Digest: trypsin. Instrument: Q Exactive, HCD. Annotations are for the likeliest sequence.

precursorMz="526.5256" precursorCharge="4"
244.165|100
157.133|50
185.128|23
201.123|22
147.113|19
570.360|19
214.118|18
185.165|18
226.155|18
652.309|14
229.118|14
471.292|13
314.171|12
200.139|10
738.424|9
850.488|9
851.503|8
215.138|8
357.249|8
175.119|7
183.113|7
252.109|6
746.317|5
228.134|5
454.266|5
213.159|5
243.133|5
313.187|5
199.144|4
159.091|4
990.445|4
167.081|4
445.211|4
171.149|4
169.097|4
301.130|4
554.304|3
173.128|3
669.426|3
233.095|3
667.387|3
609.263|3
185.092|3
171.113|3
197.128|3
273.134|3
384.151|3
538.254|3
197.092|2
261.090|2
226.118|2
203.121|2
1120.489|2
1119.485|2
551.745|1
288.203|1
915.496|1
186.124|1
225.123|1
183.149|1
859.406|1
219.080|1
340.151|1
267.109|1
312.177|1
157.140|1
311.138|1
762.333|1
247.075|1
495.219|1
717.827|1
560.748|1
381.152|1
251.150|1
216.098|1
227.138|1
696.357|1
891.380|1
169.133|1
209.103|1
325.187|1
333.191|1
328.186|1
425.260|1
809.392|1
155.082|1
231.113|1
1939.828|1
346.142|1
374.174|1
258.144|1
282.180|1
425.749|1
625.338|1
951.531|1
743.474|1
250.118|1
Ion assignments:
mz,ion
147.113,y1 +K
244.165,y2 +P
357.249,y3 +I
471.292,y4 +N
570.360,y5 +V
669.426,y6 +V
915.496,y8 +DM
185.128,b2 +AL
314.171,b3 +E
445.211,b4 +M
809.392,b7 +LHN
538.254,b9²⁺ +HE
652.309,b11²⁺ +ID
717.827,b12²⁺ +M
226.155,y2-H2O
227.138,y2-NH3
454.266,y4-NH3
696.357,y12-NH3²⁺
157.133,a2
171.149,VV-CO internal
186.124,VN-CO internal
199.144,VV internal
200.139,NI-CO internal
201.123,ID-CO internal
214.118,VN internal
215.138,LE-CO internal
219.080,DM-CO internal
225.123,LE-H2O internal
228.134,NI internal
229.118,ID internal
233.095,EM-CO internal
243.133,LE internal
247.075,DM internal
251.150,LH internal
252.109,HN internal
261.090,EM internal
267.109,HE internal
313.187,VVN internal
325.187,NIP internal
346.142,DMV internal
374.174,LEM internal
381.152,NHE internal
495.219,HEID internal
Proposed peptide: ALEMLHNHEIDMVVNIPK
Estimated confidence: 0.99
PTMs: none
Elemental formula: C92H151N25O27S2
Mass error: +3.8 ppm
Explained intensity: 73%
Measured neutral mass: 2102.073 Da
Order not shown by the fragments: A1-L2, L5-N7, H8-E9